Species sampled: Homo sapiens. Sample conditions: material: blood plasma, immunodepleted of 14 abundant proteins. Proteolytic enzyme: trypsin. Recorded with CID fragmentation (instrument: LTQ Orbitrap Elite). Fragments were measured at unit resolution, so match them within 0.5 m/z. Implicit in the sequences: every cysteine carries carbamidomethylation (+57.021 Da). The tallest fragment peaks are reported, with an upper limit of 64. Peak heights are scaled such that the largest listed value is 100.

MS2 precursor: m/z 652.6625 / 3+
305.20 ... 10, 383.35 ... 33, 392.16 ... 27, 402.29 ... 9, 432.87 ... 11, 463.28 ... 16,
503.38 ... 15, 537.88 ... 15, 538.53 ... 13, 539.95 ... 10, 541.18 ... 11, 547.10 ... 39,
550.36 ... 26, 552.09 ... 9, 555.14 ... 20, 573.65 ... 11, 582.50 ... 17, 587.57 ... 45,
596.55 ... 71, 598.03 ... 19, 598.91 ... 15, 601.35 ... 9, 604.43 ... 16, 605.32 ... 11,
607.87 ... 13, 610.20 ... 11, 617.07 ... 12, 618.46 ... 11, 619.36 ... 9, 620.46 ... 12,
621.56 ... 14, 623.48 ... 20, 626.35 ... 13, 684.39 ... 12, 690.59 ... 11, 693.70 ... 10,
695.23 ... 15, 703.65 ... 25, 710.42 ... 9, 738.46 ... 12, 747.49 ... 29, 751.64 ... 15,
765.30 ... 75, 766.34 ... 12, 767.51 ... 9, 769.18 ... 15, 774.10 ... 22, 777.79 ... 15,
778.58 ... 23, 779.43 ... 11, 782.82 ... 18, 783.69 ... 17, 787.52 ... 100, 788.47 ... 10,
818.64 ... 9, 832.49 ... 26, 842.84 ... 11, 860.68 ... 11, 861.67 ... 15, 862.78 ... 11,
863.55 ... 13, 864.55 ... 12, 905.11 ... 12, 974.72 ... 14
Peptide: RLLPGPQENSVQSSACGR
Confidence: very high
Formula: C79H134N28O28S; Share of listed intensity explained: 41%; Cleavages seen: 9 of 17; From protein: A disintegrin and metalloproteinase with thrombospondin motifs 13 (ADAMTS13, Q76LX8); Position in protein: 1177-1194; Measured neutral mass: 1954.966 Da
Interpreted peaks:
383.35,b3
392.16,y3
463.28,y4
503.38,b9(2+)
547.10,b10(2+)
550.36,y5
587.57,b11-18(2+)
596.55,b11(2+)
598.03,y11(2+)
710.42,y13(2+)
765.30,y7
766.34,y7 isotope
787.52,y15(2+)